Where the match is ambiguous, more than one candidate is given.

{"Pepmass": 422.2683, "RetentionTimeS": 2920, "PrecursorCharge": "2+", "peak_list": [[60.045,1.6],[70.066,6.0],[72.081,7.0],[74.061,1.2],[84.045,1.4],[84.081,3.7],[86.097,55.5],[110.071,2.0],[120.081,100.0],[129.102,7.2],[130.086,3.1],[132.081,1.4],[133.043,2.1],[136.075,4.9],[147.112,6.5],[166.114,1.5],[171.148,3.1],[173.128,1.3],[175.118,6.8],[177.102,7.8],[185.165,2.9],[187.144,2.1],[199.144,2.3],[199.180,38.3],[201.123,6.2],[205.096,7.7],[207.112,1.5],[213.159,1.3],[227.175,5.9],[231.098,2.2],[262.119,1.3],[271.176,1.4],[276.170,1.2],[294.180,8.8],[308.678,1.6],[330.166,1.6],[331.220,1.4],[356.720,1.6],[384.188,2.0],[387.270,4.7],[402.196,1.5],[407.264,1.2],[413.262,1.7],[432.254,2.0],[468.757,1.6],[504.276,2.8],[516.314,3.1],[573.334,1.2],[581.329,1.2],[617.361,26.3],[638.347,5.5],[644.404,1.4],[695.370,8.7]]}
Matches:
1. LITEVLR, 0.90
Modifications: none | Observed mass: 842.522 Da
Ion assignments: immonium V = 72.081, immonium T = 74.061, immonium E-H2O = 84.045, immonium L/I = 86.097, y1 = 175.118, internal VL-CO = 185.165, a2 = 199.180, internal VL = 213.159, b2 = 227.175, internal TE = 231.098, y2-NH3 = 271.176, internal TEV = 330.166, y6-H2O²⁺ = 356.720, y3 = 387.270, precursor-H2O²⁺ = 413.262, y4 = 516.314, y5 = 617.361

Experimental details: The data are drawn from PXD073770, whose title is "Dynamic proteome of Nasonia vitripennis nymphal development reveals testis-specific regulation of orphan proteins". This sample is of Nasonia vitripennis origin. Digestion protease: trypsin. The data come from Q Exactive HF.